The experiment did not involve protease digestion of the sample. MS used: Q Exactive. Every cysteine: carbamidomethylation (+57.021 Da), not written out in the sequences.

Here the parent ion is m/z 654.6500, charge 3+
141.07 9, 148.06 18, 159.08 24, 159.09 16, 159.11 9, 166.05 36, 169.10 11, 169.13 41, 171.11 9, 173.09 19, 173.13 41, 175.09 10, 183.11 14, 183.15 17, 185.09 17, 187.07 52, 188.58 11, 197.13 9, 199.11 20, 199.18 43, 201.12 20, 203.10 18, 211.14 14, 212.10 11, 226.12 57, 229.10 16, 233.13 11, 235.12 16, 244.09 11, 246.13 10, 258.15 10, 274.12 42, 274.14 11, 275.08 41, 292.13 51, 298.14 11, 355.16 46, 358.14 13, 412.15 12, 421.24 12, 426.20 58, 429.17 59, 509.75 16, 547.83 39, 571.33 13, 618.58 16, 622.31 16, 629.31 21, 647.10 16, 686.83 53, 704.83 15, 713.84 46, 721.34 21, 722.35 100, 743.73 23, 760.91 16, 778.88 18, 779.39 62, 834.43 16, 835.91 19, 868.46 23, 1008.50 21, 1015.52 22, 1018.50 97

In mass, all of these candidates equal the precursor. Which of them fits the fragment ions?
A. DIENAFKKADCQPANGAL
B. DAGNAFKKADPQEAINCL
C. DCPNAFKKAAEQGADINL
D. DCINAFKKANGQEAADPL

Answer: B
b and y ion matches: 0 for A, 12 for B, 0 for C and 0 for D.

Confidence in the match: 0.99
Fragment ions: a2 159.08; b2 187.07; b3 244.09; y2-H2O 274.12; y2 292.13; PQE internal 355.16; b4 358.14; b5-NH3 412.15; PQEA internal 426.20; b5 429.17; b10(2+) 509.75; b12(2+) 622.31; b13(2+) 686.83; b14-NH3(2+) 713.84; b14(2+) 722.35; b15(2+) 778.88; b16(2+) 835.91; b10 1018.50